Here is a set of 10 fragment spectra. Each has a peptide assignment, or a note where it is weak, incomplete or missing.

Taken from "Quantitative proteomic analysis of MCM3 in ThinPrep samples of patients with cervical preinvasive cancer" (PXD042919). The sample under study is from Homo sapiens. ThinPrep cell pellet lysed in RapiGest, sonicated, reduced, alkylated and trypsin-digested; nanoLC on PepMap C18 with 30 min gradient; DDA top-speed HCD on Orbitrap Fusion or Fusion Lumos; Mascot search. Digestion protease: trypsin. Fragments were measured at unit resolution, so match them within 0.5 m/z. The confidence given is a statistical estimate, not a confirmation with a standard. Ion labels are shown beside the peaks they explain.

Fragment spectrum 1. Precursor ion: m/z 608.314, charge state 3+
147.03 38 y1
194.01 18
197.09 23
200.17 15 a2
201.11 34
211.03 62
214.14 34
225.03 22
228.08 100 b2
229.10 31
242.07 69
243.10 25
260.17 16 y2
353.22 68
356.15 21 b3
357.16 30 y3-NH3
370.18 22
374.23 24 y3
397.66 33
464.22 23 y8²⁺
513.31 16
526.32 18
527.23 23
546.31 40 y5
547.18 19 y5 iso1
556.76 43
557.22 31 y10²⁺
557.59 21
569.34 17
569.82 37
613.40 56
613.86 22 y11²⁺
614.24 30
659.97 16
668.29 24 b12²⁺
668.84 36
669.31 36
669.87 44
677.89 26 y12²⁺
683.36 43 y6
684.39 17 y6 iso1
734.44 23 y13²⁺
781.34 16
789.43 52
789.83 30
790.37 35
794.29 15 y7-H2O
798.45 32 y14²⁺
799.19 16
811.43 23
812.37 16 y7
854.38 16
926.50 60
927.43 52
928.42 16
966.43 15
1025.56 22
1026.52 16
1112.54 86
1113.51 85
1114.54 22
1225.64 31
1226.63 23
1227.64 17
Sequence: VQQLQISVDQ[+0.9840]HGDNLK
Estimated confidence: toss-up
Could also be: VQQLQ[+0.9840]ISVDQHGDNLK, long shot
Protein: Keratin, type II cytoskeletal 4 (KRT4, P19013)

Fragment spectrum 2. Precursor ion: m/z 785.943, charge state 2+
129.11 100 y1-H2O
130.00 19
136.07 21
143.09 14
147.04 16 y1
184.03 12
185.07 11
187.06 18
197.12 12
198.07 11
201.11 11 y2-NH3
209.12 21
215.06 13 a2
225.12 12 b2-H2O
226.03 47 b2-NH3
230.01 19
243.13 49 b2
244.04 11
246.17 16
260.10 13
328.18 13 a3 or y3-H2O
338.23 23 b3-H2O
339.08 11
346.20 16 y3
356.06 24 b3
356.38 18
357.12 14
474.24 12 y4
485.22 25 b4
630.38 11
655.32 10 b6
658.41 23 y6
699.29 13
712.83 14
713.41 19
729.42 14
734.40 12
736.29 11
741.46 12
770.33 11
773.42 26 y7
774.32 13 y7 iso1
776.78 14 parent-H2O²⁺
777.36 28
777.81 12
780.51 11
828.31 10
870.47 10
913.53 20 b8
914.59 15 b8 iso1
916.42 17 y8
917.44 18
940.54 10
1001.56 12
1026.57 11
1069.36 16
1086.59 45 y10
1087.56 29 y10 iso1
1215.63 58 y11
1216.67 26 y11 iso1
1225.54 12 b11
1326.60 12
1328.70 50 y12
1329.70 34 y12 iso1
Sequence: NKLEGLE[+14.0157]DALQKAK
Estimated confidence: very likely

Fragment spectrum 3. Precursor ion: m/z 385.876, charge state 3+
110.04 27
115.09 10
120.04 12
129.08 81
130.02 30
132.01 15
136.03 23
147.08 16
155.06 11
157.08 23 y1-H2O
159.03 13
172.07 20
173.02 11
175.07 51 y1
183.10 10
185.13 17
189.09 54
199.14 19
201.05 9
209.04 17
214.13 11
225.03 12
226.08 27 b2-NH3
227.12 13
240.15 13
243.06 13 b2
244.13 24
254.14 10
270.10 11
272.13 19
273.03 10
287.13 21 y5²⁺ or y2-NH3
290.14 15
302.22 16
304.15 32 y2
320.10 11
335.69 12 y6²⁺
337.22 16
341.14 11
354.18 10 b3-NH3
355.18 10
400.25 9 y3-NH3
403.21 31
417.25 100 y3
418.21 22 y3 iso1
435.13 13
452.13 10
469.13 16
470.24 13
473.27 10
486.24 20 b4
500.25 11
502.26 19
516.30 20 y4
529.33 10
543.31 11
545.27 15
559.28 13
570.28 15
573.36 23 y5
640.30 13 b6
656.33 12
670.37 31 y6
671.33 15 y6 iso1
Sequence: NQKDPGVLD[+14.0157]R
Estimated confidence: likely
Could also be: NQKDPGVLDR[+14.0157], long shot
Protein: Protein S100-A11 (S100A11, P31949)

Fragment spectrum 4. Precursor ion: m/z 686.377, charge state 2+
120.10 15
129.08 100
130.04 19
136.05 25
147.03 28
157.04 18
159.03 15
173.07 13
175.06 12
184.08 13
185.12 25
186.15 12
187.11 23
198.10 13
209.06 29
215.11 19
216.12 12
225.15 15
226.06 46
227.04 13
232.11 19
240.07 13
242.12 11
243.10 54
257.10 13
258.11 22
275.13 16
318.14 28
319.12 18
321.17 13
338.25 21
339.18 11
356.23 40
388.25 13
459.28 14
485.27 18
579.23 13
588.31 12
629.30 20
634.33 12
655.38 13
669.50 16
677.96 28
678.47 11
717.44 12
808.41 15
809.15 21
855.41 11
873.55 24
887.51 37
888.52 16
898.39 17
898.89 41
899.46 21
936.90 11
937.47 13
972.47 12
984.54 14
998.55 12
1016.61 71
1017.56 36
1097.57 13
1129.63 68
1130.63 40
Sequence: unidentified

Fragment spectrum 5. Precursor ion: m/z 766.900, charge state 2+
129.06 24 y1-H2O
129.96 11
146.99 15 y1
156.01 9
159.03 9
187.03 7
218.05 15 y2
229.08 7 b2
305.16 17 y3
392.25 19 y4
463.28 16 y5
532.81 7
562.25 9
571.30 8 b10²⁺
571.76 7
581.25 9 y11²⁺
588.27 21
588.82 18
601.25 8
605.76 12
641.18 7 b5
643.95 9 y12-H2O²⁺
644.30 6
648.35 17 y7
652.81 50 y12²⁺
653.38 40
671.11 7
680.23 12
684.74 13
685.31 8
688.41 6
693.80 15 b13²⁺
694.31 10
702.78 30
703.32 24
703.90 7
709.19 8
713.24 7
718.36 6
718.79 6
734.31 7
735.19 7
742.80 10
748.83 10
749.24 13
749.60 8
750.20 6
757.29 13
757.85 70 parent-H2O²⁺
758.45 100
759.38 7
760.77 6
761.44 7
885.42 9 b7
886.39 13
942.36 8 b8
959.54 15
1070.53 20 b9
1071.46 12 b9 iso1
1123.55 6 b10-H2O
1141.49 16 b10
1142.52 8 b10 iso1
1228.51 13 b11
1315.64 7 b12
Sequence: LDE[+14.0157]LRDEGKASSAK
Estimated confidence: toss-up
Could also be: LDELR[+14.0157]DEGKASSAK, long shot; LDELRDE[+14.0157]GKASSAK, long shot; LDELRD[+14.0157]EGKASSAK, long shot
Protein: Albumin (ALB, P02768)

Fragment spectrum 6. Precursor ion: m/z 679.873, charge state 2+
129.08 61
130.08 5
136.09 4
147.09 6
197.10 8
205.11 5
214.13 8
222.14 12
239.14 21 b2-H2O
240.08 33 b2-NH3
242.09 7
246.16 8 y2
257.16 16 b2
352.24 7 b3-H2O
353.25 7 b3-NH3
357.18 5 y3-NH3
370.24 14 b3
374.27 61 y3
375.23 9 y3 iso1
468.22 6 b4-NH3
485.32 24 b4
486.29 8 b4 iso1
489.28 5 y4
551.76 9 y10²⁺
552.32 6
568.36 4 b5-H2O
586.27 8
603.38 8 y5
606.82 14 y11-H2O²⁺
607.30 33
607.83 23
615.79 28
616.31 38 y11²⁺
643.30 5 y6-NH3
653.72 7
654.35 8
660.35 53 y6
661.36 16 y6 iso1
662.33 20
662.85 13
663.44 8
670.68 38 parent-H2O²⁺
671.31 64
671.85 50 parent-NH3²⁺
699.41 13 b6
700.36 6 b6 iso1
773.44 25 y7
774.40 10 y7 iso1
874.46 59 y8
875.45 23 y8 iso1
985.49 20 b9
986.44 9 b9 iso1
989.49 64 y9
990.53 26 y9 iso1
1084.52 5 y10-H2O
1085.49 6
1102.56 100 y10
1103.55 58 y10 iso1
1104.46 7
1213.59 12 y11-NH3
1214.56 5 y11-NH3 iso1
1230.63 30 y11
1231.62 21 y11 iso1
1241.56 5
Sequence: KQLDTLGNDKGR[+14.0157]
Estimated confidence: toss-up
Could also be: KQLDTLGNDK[+14.0157]GR, long shot
Protein: Keratin, type II cytoskeletal 4 (KRT4, P19013)

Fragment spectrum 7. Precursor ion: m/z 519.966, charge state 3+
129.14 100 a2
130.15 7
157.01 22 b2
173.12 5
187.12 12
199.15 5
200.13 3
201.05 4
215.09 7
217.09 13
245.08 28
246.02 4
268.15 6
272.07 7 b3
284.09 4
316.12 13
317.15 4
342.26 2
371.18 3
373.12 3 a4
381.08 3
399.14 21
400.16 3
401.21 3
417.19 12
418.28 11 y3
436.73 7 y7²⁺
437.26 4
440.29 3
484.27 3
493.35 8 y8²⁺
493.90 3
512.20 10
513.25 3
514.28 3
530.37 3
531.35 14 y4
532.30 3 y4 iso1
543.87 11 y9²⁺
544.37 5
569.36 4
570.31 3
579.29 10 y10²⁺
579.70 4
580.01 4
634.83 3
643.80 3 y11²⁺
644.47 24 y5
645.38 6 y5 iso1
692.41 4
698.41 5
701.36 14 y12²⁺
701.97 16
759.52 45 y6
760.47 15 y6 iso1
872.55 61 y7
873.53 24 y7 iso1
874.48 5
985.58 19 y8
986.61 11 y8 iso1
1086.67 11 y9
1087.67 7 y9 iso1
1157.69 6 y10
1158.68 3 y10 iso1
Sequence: GVDEATIIDILTK[+14.0157]R
Estimated confidence: likely
Could also be: GVDEATIIDILTKR[+14.0157], long shot
Protein: Annexin A1 (ANXA1, P04083)

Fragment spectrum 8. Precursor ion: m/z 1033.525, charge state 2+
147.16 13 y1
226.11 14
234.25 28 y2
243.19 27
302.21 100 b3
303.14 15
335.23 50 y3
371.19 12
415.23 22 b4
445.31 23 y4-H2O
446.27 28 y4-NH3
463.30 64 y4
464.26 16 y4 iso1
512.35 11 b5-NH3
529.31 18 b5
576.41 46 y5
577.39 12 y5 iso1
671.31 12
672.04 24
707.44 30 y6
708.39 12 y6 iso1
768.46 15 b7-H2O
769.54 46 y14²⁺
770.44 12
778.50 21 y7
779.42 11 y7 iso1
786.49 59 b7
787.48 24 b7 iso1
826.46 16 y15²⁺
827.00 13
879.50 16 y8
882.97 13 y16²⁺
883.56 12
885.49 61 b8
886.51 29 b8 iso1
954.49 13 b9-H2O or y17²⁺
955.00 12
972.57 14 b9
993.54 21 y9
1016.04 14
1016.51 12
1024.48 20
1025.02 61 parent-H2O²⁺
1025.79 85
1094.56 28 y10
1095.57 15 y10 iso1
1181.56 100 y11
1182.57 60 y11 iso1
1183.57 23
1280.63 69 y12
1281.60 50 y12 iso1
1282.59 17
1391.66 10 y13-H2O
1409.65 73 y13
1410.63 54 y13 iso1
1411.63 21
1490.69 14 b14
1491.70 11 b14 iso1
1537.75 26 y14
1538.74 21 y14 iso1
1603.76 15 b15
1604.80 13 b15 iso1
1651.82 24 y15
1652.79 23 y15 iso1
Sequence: SAE[+14.0157]LNKEVSTNTAMIQTSK
Estimated confidence: very likely
Protein: Keratin, type I cytoskeletal 13 (KRT13, P13646)

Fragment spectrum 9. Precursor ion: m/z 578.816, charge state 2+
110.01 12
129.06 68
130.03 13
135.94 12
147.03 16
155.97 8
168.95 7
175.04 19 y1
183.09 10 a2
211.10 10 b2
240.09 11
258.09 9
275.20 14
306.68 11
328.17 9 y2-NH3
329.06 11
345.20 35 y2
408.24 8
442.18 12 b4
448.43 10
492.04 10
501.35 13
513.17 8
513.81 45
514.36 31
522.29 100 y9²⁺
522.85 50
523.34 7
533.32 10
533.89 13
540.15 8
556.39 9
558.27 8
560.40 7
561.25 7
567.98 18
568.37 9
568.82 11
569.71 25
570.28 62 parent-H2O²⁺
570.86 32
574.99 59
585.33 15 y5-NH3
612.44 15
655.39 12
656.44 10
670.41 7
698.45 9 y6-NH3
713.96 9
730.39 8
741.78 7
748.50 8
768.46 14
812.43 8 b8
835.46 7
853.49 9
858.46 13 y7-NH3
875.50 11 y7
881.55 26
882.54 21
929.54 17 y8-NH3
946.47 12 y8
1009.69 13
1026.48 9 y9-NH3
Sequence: IPAC[+57.0215]IAGER[+14.0157]R
Estimated confidence: very likely

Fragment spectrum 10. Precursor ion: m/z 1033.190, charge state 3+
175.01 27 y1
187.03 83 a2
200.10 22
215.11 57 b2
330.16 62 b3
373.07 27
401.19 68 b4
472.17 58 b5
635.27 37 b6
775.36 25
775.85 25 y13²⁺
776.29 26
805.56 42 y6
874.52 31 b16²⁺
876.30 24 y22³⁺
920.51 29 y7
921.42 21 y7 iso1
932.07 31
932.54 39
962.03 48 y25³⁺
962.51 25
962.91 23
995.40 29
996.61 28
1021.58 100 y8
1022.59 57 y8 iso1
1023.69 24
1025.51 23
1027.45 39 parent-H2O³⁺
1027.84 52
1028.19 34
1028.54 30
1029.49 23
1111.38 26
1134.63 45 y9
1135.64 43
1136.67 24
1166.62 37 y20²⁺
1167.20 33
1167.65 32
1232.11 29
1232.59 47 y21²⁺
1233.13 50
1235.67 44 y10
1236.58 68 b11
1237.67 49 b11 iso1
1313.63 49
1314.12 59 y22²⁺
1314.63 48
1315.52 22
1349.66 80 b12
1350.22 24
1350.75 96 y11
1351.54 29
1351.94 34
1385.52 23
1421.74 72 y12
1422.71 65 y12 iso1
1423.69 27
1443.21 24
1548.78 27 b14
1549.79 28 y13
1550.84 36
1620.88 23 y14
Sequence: DVDAAYMNKVELQAKADTLTDE[+14.0157]INFLR
Estimated confidence: likely